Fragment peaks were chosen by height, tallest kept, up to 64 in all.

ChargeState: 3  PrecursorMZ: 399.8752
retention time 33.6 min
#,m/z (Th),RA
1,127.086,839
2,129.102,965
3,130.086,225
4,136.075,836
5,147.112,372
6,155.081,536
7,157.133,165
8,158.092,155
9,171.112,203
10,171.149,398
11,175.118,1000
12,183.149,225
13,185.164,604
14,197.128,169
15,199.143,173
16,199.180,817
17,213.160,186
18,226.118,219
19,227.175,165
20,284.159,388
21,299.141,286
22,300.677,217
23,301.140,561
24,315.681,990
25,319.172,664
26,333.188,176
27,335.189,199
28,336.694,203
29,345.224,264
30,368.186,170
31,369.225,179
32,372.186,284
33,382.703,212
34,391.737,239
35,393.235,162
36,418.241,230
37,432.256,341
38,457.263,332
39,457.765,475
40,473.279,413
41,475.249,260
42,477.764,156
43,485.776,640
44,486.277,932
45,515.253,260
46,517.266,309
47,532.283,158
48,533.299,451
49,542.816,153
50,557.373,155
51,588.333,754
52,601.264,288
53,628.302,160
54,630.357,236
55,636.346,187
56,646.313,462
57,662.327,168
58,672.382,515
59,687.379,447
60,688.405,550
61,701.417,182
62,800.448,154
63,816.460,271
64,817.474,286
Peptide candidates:
#1 ALHC(+57.02)IANVGSR [moderate]
Annotated peaks: y1 +R = 175.118, y3 +GS = 319.172, y4 +V = 418.241, y5 +N = 532.283, y1-NH3 = 158.092, y5-NH3 = 515.253, a2 = 157.133

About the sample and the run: The biological source of the sample is Cricetulus griseus. The digest was prepared with trypsin. For these measurements the instrument was Orbitrap Eclipse and fragmentation was done by HCD.